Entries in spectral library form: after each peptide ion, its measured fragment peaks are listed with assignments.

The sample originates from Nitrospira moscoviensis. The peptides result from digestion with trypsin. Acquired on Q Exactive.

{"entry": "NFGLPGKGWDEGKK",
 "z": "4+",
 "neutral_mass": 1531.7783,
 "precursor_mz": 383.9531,
 "peaks": {"109.065": 70, "120.081": [614, "immonium F"], "121.102": 137, "123.081": 108, "127.087": 38, "129.103": [1000, "y1-H2O"], "130.066": 335, "130.087": [178, "y1-NH3"], "132.081": 85, "136.076": 81, "139.076": 44, "139.112": 76, "141.103": 45, "143.118": 276, "147.113": [302, "y1"], "155.081": 44, "158.093": 57, "159.092": [296, "immonium W"], "169.049": 47, "169.086": 80, "170.061": 83, "171.114": 38, "175.087": 83, "175.119": 142, "186.125": 190, "196.145": 60, "197.130": 39, "200.071": 40, "215.082": 273, "216.114": 46, "217.098": 76, "222.135": [81, "y4-H2O(2+)"], "225.044": 132, "233.166": 42, "234.124": [177, "a2"], "239.096": 132, "243.033": 38, "243.077": 208, "246.157": 111, "252.123": 43, "262.118": [46, "b2"], "283.176": [78, "internal PGK"], "285.087": 94, "294.182": 71, "299.063": 43, "305.157": 300, "315.167": [57, "internal EGK"], "332.229": [115, "y3"], "357.188": 93, "367.860": [68, "y10(3+)"], "370.177": 72, "375.200": 103, "398.170": 43, "428.250": 70, "443.260": [77, "y4-H2O"], "461.271": [99, "y4"], "502.760": [42, "y9(2+)"], "544.250": 44, "545.318": 40, "551.291": [125, "y10(2+)"], "576.298": [73, "y5"], "641.299": [49, "internal PGKGWD"], "819.402": [115, "y7"], "820.395": 47}}
P(correct): 99%